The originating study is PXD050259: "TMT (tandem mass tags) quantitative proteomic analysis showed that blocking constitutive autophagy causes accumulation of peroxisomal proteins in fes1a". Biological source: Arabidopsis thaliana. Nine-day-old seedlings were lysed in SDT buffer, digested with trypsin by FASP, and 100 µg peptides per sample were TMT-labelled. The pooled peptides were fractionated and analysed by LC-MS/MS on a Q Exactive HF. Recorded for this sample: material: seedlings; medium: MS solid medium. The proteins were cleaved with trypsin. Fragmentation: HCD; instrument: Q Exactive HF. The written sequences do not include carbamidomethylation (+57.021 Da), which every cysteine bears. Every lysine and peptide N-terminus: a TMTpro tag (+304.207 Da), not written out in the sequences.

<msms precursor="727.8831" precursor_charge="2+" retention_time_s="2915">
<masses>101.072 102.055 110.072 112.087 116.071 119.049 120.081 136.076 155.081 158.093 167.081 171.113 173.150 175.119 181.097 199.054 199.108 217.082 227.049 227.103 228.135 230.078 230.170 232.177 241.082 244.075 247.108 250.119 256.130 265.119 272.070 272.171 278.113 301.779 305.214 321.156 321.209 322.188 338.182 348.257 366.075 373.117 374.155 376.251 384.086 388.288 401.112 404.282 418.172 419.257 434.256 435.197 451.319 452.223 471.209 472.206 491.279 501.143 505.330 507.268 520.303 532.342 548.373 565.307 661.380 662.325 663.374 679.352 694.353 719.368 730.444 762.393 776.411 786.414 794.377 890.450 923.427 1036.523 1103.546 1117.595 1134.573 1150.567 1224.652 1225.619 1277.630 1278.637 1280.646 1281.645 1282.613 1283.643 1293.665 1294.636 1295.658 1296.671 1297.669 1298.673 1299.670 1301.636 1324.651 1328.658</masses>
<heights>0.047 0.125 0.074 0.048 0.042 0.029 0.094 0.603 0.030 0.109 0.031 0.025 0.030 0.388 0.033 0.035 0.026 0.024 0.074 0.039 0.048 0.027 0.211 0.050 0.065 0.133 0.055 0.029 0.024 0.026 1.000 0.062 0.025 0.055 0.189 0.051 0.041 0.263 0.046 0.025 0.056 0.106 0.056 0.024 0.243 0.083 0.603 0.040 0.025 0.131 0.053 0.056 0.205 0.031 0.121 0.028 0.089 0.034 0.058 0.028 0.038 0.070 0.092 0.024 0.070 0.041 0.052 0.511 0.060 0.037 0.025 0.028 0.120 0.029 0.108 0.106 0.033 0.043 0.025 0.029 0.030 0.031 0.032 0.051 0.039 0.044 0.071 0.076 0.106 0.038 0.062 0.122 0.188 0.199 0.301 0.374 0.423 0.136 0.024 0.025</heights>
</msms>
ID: NIEDNLNYR
Confidence in the match: high
Alternatives: n/a
Modified residues: only the fixed ones
Precursor mass error: +2.1 ppm
Explained intensity: 30%
Bond coverage: 8 of 8
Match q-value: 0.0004
Ions assigned: 102.055 -> imm(E) | 112.087 -> imm(R-NH3) | 136.076 -> imm(Y) | 158.093 -> y(1)-NH3 | 175.119 -> y(1) | 305.214 -> tag ion | 321.156 -> y(2)-NH3 | 338.182 -> y(2) | 419.257 -> b(1) | 435.197 -> y(3)-NH3 | 452.223 -> y(3) | 472.206 -> int IEDN | 532.342 -> b(2) | 565.307 -> y(4) | 661.380 -> b(3) | 662.325 -> y(5)-NH3 | 679.352 -> y(5) | 719.368 -> prec-NH3^2+ | 776.411 -> b(4) | 794.377 -> y(6) | 890.450 -> b(5) | 923.427 -> y(7) | 1117.595 -> b(7) | 1280.646 -> b(8) | 1281.645 -> b(8) isotope